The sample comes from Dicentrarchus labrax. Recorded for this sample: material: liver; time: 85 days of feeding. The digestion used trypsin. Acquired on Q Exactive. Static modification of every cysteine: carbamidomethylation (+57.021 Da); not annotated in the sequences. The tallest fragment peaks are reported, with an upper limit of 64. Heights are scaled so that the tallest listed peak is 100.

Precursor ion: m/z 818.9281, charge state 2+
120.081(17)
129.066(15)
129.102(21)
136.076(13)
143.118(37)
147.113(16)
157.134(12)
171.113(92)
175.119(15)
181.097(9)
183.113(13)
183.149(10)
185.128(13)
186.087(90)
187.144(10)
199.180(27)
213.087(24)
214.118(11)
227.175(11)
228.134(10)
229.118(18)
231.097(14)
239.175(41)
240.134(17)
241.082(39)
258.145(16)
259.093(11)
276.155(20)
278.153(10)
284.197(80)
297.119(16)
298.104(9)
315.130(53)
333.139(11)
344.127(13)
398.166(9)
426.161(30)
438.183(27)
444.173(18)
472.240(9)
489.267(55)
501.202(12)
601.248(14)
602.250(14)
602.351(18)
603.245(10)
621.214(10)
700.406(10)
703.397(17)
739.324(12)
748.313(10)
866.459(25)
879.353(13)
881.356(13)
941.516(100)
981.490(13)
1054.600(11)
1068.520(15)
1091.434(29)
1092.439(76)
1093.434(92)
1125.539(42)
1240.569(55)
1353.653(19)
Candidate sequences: {"VALLDGSDYTINVEK": "firm, 99%"}
Chemical formula: C72H117N17O26
Calculated monoisotopic mass: 1635.8356 Da
Share of listed intensity explained: 35%
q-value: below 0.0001
Protein match: FERM domain-containing protein (epb41l3b, A0A8C4IU50)
Stretches of unproven order: V1-A2, N12-V13
Annotated peaks: 129.102 y1-H2O; 136.076 Y immonium; 143.118 a2; 147.113 y1; 171.113 b2; 258.145 y2-H2O; 276.155 y2; 284.197 b3; 472.240 y4-NH3; 489.267 y4; 602.351 y5; 703.397 y6; 866.459 y7; 981.490 y8; 1068.520 y9; 1125.539 y10; 1240.569 y11; 1353.653 y12
Another precursor seems to contribute: EEGQVPDMFYCMK, 2+, precursor 817.34. Ions: 259.093 b2; 278.153 y2; 438.183 y3; 444.173 b4; 601.248 y4; 748.313 y5; 879.353 y6; 1091.434 y8